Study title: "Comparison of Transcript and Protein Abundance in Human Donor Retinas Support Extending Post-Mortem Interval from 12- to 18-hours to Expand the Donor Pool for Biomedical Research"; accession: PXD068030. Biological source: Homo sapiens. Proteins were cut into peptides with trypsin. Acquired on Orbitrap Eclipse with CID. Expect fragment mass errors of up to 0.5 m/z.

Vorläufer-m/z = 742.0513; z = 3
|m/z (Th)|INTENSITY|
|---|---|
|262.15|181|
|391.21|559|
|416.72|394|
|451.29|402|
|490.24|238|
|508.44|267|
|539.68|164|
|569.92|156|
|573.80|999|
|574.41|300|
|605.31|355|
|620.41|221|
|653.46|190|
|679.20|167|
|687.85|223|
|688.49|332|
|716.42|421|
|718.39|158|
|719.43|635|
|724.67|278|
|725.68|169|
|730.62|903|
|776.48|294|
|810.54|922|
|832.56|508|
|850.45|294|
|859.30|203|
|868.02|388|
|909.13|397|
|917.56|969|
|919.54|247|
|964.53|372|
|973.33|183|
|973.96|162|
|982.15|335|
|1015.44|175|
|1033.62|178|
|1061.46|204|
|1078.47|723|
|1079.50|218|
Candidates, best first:
1. [+304.2071]-LAMVLSNLNNNMDVESR | 0.99
Molecular formula: C86[13C]7H159N25[15N]2O31S2
Calculated mass: 2223.1312 Da
Precursor error: +0.4 ppm
Cleavages seen: 12 of 16
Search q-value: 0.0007
Protein: Protein transport protein Sec16A (SEC16A, O15027)
Protein positions: 1705-1721
Observed mass: 2223.132 Da
Fragment matches:
262.15	y2
391.21	y3
490.24	y4
539.68	y9^2
573.80	b8^2
605.31	y5
620.41	b3
653.46	y11^2
679.20	b10-H2O^2
687.85	b10^2 or y12-H2O^2
718.39	y6-H2O
719.43	b4
810.54	b12^2
832.56	b5
850.45	y7
868.02	b13^2
917.56	b14^2
919.54	b6
964.53	y8
982.15	b15^2
1033.62	b7
1061.46	y9-NH3
1078.47	y9
1079.50	y9 13C